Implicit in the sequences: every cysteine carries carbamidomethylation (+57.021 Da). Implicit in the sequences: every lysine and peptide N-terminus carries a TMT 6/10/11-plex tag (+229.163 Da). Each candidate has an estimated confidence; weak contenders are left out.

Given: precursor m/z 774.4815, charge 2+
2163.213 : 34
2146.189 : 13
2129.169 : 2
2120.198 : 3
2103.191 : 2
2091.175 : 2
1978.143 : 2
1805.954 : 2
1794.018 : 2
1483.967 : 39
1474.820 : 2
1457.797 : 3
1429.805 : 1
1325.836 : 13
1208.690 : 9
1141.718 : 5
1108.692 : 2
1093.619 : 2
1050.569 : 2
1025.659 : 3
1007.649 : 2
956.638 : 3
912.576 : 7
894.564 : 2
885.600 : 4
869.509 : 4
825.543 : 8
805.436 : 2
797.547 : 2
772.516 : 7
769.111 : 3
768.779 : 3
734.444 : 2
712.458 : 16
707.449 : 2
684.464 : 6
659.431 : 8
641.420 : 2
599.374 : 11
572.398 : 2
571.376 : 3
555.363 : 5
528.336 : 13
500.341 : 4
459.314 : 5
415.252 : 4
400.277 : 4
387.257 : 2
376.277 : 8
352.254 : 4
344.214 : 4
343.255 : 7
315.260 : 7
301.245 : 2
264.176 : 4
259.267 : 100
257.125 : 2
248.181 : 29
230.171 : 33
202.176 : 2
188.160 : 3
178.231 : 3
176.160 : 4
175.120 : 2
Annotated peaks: 230.171 cleaved tag; 712.458 b5; 528.336 b3; 599.374 b4; 825.543 b6; 376.277 y1; 659.431 y4-64; 912.576 b7; 343.255 b1; 315.260 a1; 772.516 y5-64; 684.464 a5; 459.314 y2-64; 1141.718 y9-64; 885.600 y6-64; 400.277 b2; 500.341 a3; 571.376 a4; 956.638 y7-64; 1025.659 b8; 572.398 y3-64; 894.564 b7-18; 1007.649 b8-18; 1108.692 b9-64; 797.547 a6
Assignment: LGQAIISLM(+15.99)K
Match probability: 0.99
Formula: C64[13C]8H128N14[15N]2O18S
Calculated mass: 1546.9522 Da
Cleavages seen: 9 of 9
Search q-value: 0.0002
Stretches of unproven order: none

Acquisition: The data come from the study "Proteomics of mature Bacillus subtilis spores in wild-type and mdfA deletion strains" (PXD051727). This one is from Bacillus subtilis PY79. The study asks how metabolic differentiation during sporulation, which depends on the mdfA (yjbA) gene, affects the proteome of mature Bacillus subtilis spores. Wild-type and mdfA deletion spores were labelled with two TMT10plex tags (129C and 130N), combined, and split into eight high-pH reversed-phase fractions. Sample conditions: strain: PY79; material: mature spores; extract: high pH reversed-phase peptide fraction; fraction: 8. The peptides come from proteins digested with trypsin. Run on Orbitrap Fusion.